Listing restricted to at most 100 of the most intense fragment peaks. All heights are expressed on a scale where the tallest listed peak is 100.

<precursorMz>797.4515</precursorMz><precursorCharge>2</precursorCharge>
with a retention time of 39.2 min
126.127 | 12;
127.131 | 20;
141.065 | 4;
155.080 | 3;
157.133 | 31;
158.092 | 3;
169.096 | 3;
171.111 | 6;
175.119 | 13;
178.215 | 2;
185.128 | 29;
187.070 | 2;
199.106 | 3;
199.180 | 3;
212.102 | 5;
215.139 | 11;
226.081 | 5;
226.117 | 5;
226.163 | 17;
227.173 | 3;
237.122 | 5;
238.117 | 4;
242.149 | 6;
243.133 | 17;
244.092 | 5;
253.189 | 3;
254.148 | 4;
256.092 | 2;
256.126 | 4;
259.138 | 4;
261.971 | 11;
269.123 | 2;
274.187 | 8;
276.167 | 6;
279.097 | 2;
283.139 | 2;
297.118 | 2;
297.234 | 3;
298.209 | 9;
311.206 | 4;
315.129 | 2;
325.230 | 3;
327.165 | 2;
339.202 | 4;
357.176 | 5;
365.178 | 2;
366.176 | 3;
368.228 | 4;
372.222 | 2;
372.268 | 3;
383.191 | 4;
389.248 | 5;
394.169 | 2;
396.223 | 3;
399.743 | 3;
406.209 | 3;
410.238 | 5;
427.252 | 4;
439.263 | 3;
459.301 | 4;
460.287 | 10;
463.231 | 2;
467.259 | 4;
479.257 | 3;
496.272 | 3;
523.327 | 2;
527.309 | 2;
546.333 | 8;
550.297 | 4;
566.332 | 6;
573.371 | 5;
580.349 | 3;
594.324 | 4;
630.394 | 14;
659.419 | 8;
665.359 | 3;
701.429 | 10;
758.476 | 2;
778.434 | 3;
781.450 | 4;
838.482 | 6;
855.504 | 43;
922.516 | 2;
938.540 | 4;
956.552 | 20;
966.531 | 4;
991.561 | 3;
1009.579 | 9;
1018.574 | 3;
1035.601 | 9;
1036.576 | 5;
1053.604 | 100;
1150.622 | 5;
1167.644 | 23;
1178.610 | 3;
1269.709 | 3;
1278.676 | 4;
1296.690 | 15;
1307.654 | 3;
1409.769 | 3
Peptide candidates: {"AIIENPTGPAGLALTR": "99%"}
Molecular formula: C70H120N20O22; Theoretical neutral mass: 1592.8886 Da; Matched intensity: 68%; Bonds covered: 14 of 15; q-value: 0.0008; Protein match: Transketolase (KCV87_29525, A0AA45R7L6); Observed mass: 1592.888 Da; Residues the ladder does not order: A1-I2
What each peak is:
  155.08 int. GP
  157.13 a2
  158.09 y1-NH3
  169.10 int. PA
  171.11 int. GL
  175.12 y1
  185.13 b2
  199.11 int. PT
  199.18 int. II-CO
  212.10 int. NP
  215.14 int. LT
  226.08 int. EN-H2O
  226.12 int. GPA
  227.17 int. II
  242.15 int. AGL
  243.13 int. IE
  244.09 int. EN
  259.14 y2-NH3
  276.17 y2
  283.14 int. GPAG
  298.21 b3
  327.17 int. TGPA
  339.20 int. PAGL
  357.18 int. IEN
  372.22 y3-NH3
  389.25 y3
  399.74 y8^2
  410.24 int. PAGLA
  427.25 b4
  460.29 y4
  523.33 int. PAGLAL
  527.31 y11^2
  573.37 y5
  630.39 y6
  701.43 y7
  781.45 y8-NH3
  838.48 y9-NH3
  855.50 y9
  938.54 y10-H2O
  956.55 y10
  1035.60 y11-H2O
  1036.58 y11-NH3
  1053.60 y11
  1150.62 y12-NH3
  1167.64 y12
  1278.68 y13-H2O
  1296.69 y13
  1409.77 y14

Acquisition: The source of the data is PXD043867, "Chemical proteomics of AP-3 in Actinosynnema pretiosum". The sample was obtained from Actinosynnema pretiosum. Experimental condition: strain: ATCC 31280; material: mycelium cell lysate; genotype: wild type; extract: photoaffinity probe pull-down, streptavidin enrichment; tmt mix: dead-YNE control probe (126) and QG-YNE AP-3 probe (127). Protease for the digest: trypsin. Fragmentation: HCD; instrument: Orbitrap Fusion Lumos.